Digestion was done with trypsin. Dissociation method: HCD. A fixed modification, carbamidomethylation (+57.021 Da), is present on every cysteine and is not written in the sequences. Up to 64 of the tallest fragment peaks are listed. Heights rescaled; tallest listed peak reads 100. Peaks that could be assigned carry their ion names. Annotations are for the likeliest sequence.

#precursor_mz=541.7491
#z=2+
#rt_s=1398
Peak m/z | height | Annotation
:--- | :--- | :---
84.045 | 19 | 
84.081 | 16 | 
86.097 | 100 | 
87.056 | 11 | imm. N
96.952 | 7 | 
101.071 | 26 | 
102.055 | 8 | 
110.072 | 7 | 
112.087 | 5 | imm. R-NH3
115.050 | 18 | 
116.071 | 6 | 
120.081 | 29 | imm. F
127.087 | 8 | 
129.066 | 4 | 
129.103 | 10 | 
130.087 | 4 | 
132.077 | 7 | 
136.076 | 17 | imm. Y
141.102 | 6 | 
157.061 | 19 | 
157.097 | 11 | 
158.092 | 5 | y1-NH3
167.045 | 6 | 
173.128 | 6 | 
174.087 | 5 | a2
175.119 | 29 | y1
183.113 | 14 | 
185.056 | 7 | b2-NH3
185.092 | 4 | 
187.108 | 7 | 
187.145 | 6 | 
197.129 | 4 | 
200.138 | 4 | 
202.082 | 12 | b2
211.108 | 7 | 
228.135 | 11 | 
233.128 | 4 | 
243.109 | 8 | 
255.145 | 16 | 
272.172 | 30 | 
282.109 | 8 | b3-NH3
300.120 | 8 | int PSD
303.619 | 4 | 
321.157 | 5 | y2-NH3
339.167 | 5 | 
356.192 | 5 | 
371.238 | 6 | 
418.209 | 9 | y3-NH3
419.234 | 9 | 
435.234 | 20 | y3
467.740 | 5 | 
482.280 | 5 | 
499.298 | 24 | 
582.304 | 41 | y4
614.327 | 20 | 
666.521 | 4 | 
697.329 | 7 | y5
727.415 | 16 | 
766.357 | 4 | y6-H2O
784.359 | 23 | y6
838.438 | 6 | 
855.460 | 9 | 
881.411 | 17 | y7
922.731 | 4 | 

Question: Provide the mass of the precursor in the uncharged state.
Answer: 1081.484 Da. Working: subtract the proton mass 1.00728 from the m/z, then multiply by 2.

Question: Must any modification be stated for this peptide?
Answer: Negative.

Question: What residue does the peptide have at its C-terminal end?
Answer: Arginine, symbol R.

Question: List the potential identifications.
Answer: SNPSDFPYR
Reliability: 99%
Further peaks fit a co-eluting peptide: LNQLDQVPR [z=2] - b2 228.135, y2 272.172, b3 356.192, y3 371.238, y4 499.298, y5 614.327